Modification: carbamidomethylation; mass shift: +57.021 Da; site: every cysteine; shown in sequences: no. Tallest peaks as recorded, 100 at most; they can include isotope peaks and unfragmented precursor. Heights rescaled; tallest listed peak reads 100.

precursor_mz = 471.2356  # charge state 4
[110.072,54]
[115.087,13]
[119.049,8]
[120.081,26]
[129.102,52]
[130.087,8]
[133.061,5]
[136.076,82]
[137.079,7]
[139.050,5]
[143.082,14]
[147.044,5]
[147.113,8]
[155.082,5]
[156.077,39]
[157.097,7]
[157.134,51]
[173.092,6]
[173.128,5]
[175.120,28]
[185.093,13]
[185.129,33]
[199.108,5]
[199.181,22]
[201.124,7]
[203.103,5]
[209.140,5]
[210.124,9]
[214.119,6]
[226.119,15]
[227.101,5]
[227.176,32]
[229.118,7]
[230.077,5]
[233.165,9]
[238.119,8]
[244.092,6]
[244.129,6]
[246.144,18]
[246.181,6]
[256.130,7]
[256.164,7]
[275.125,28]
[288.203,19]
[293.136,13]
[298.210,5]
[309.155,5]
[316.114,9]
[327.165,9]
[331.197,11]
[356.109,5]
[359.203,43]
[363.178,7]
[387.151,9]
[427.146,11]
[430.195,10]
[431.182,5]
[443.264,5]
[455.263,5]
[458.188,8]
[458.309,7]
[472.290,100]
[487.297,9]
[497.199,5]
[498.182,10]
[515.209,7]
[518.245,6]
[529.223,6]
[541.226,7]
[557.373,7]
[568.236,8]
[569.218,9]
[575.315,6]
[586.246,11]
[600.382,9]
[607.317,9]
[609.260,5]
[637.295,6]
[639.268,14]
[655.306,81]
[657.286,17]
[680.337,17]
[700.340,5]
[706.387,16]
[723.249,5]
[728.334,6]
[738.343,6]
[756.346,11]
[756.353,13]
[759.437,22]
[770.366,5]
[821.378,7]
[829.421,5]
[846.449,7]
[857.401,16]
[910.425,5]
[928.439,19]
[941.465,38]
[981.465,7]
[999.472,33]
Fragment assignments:
* 156.077 = y1 +H
* 293.136 = y2 +H
* 430.195 = y3 +H
* 655.306 = y5 +PQ
* 756.353 = y6 +T
* 857.401 = y7 +T
* 928.439 = y8 +A
* 999.472 = y9 +A
* 244.092 = b2 +QD
* 515.209 = b5 +EAA
* 586.246 = b6 +A
* 657.286 = b7 +A
* 770.366 = b8 +L
* 275.125 = y2-H2O
* 541.226 = y4-NH3
* 738.343 = y6-H2O
* 910.425 = y8-H2O
* 981.465 = y9-H2O
* 356.109 = b3-NH3
* 427.146 = b4-NH3
* 497.199 = b5-H2O
* 498.182 = b5-NH3
* 568.236 = b6-H2O
* 569.218 = b6-NH3
* 639.268 = b7-H2O
* 941.465 = parent++
* 214.119 = int(AAA)
* 226.119 = int(AAT-H2O)
* 244.129 = int(AAT)
* 256.164 = int(AAL)
* 298.210 = int(ALL)
* 309.155 = int(TPQ-H2O)
* 316.114 = int(DEA)
* 327.165 = int(TPQ)
* 363.178 = int(PQH)
* 387.151 = int(DEAA)
* 110.072 = immonium H
Match: QDEAAAALLAATTPQHHH (confidence 0.99)
Mods: none | Formula: C80H124N26O27 | Calculated mass: 1880.9129 Da | Error: +0.2 ppm | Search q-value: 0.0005 | Precursor neutral mass: 1880.913 Da | Order taken from the database: Q1-D2, E3-A5, P14-Q15

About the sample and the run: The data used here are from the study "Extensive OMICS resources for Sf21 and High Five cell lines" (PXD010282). The study covers Spodoptera frugiperda and Trichoplusia ni. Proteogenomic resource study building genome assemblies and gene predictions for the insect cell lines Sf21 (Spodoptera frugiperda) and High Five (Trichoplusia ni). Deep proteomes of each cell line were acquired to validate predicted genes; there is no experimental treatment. The sample was digested using trypsin. Multiply charged fragments may be listed at their singly charged m/z, since the data were charge-deconvoluted.